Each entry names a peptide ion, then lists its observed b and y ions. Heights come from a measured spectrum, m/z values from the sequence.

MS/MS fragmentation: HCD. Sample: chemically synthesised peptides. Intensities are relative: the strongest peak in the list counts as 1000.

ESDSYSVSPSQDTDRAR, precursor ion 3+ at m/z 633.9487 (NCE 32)
#1 m/z 175.119 I 20 (y1)
#2 m/z 217.082 I 30 (b2)
#3 m/z 309.670 I 20 (y5++)
#4 m/z 402.257 I 70 (y3)
#5 m/z 523.255 I 240 (y9++)
#6 m/z 566.771 I 540 (y10++)
#7 m/z 616.305 I 350 (y11++)
#8 m/z 618.332 I 40 (y5)
#9 m/z 659.821 I 1000 (y12++)
#10 m/z 733.359 I 20 (y6)
#11 m/z 741.353 I 330 (y13++)
#12 m/z 784.869 I 190 (y14++)
#13 m/z 842.382 I 180 (y15++)
#14 m/z 885.898 I 50 (y16++)

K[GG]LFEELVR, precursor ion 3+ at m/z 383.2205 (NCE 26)
#1 m/z 175.119 I 380 (y1)
#2 m/z 194.139 I 40 (y3++)
#3 m/z 274.187 I 480 (y2)
#4 m/z 356.229 I 470 (b2)
#5 m/z 387.271 I 720 (y3)
#6 m/z 396.716 I 40 (y6++)
#7 m/z 503.298 I 350 (b3)
#8 m/z 516.314 I 1000 (y4)
#9 m/z 632.340 I 160 (b4)
#10 m/z 645.357 I 990 (y5)
#11 m/z 761.383 I 110 (b5)
#12 m/z 792.425 I 200 (y6)

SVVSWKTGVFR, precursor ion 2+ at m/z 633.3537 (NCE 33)
#1 m/z 175.119 I 140 (y1)
#2 m/z 187.108 I 820 (b2)
#3 m/z 286.176 I 210 (b3)
#4 m/z 322.187 I 60 (y2)
#5 m/z 354.214 I 80 (y6++)
#6 m/z 373.208 I 100 (b4)
#7 m/z 421.256 I 20 (y3)
#8 m/z 447.253 I 110 (y7++)
#9 m/z 478.277 I 230 (y4)
#10 m/z 490.769 I 380 (y8++)
#11 m/z 540.303 I 520 (y9++)
#12 m/z 579.325 I 740 (y5)
#13 m/z 589.838 I 60 (y10++)
#14 m/z 707.420 I 730 (y6)
#15 m/z 788.430 I 20 (b7)
#16 m/z 893.499 I 500 (y7)
#17 m/z 944.520 I 20 (b9)
#18 m/z 980.531 I 1000 (y8)
#19 m/z 1079.600 I 470 (y9)

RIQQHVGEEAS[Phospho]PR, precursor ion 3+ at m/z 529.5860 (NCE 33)
#1 m/z 175.119 I 120 (y1)
#2 m/z 272.172 I 990 (y2)
#3 m/z 332.188 I 1000 (b5++)
#4 m/z 381.722 I 270 (b6++)
#5 m/z 398.251 I 80 (b3)
#6 m/z 410.233 I 100 (b7++)
#7 m/z 474.754 I 220 (b8++)
#8 m/z 510.207 I 20 (y4)
#9 m/z 526.310 I 600 (b4)
#10 m/z 539.275 I 180 (b9++)
#11 m/z 574.794 I 40 (b10++)
#12 m/z 663.369 I 700 (b5)
#13 m/z 762.437 I 70 (b6)
#14 m/z 768.292 I 20 (y6)
#15 m/z 825.314 I 280 (y7)
#16 m/z 924.382 I 60 (y8)

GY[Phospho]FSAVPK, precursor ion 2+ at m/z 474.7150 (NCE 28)
#1 m/z 147.113 I 110 (y1)
#2 m/z 244.166 I 1000 (y2)
#3 m/z 301.058 I 440 (b2)
#4 m/z 343.234 I 60 (y3)
#5 m/z 414.271 I 50 (y4)
#6 m/z 448.127 I 110 (b3)
#7 m/z 501.303 I 210 (y5)
#8 m/z 535.159 I 50 (b4)
#9 m/z 606.196 I 70 (b5)
#10 m/z 648.372 I 320 (y6)
#11 m/z 705.264 I 40 (b6)

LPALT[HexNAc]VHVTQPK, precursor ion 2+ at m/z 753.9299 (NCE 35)
#1 m/z 147.113 I 50 (y1)
#2 m/z 211.144 I 330 (b2)
#3 m/z 244.166 I 860 (y2)
#4 m/z 282.181 I 820 (b3)
#5 m/z 355.203 I 250 (y6++)
#6 m/z 372.224 I 250 (y3)
#7 m/z 395.265 I 70 (b4)
#8 m/z 473.272 I 400 (y4)
#9 m/z 572.340 I 340 (y5)
#10 m/z 709.399 I 1000 (y6)
#11 m/z 808.468 I 310 (y7)

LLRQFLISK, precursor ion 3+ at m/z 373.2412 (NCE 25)
#1 m/z 147.113 I 170 (y1)
#2 m/z 174.118 I 20 (y3++)
#3 m/z 227.175 I 50 (b2)
#4 m/z 230.660 I 20 (y4++)
#5 m/z 234.145 I 530 (y2)
#6 m/z 256.171 I 30 (b4++)
#7 m/z 329.705 I 60 (b5++)
#8 m/z 347.229 I 420 (y3)
#9 m/z 383.277 I 40 (b3)
#10 m/z 386.247 I 20 (b6++)
#11 m/z 446.274 I 450 (y7++)
#12 m/z 460.313 I 160 (y4)
#13 m/z 502.816 I 1000 (y8++)
#14 m/z 511.335 I 100 (b4)
#15 m/z 607.381 I 30 (y5)
#16 m/z 658.404 I 420 (b5)
#17 m/z 771.488 I 170 (b6)

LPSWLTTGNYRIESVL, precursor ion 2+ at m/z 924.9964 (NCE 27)
#1 m/z 132.102 I 23 (y1)
#2 m/z 211.144 I 273 (b2)
#3 m/z 298.176 I 273 (b3)
#4 m/z 318.202 I 23 (y3)
#5 m/z 447.245 I 23 (y4)
#6 m/z 484.255 I 591 (b4)
#7 m/z 597.340 I 273 (b5)
#8 m/z 645.336 I 68 (b11++)
#9 m/z 698.387 I 68 (b6)
#10 m/z 701.878 I 68 (b12++)
#11 m/z 716.430 I 91 (y6)
#12 m/z 766.399 I 227 (b13++)
#13 m/z 776.412 I 45 (y13++)
#14 m/z 799.435 I 45 (b7)
#15 m/z 809.915 I 295 (b14++)
#16 m/z 859.449 I 386 (b15++)
#17 m/z 868.454 I 568 (y15++)
#18 m/z 879.493 I 91 (y7)
#19 m/z 993.536 I 114 (y8)
#20 m/z 1050.558 I 432 (y9)
#21 m/z 1133.563 I 23 (b10)
#22 m/z 1151.605 I 500 (y10)
#23 m/z 1252.653 I 1000 (y11)
#24 m/z 1289.664 I 45 (b11)
#25 m/z 1365.737 I 523 (y12)
#26 m/z 1402.748 I 45 (b12)
#27 m/z 1531.790 I 45 (b13)
#28 m/z 1551.817 I 159 (y13)
#29 m/z 1618.822 I 45 (b14)
#30 m/z 1638.849 I 273 (y14)
#31 m/z 1735.901 I 23 (y15)

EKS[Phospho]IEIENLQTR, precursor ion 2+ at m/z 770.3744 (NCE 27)
#1 m/z 175.119 I 90 (y1)
#2 m/z 258.145 I 320 (b2)
#3 m/z 276.167 I 150 (y2)
#4 m/z 404.225 I 240 (y3)
#5 m/z 517.309 I 160 (y4)
#6 m/z 631.352 I 420 (y5)
#7 m/z 667.270 I 40 (b5)
#8 m/z 705.853 I 90 (y11++)
#9 m/z 760.395 I 990 (y6)
#10 m/z 780.354 I 30 (b6)
#11 m/z 873.479 I 890 (y7)
#12 m/z 1002.521 I 1000 (y8)
#13 m/z 1115.605 I 380 (y9)
#14 m/z 1264.582 I 30 (b10)
#15 m/z 1282.604 I 290 (y10)

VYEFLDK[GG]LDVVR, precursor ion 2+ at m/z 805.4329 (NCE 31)
#1 m/z 175.119 I 230 (y1)
#2 m/z 263.139 I 730 (b2)
#3 m/z 274.187 I 180 (y2)
#4 m/z 373.256 I 270 (y3)
#5 m/z 392.182 I 570 (b3)
#6 m/z 422.256 I 20 (y6++)
#7 m/z 479.769 I 60 (y7++)
#8 m/z 488.283 I 350 (y4)
#9 m/z 536.311 I 100 (y8++)
#10 m/z 539.250 I 150 (b4)
#11 m/z 601.367 I 360 (y5)
#12 m/z 609.846 I 210 (y9++)
#13 m/z 652.334 I 50 (b5)
#14 m/z 674.367 I 130 (y10++)
#15 m/z 755.899 I 200 (y11++)
#16 m/z 767.361 I 30 (b6)
#17 m/z 843.505 I 420 (y6)
#18 m/z 958.532 I 1000 (y7)
#19 m/z 1009.499 I 30 (b7)
#20 m/z 1071.616 I 680 (y8)
#21 m/z 1122.583 I 20 (b8)
#22 m/z 1218.684 I 510 (y9)
#23 m/z 1237.610 I 20 (b9)
#24 m/z 1347.727 I 380 (y10)
#25 m/z 1510.790 I 30 (y11)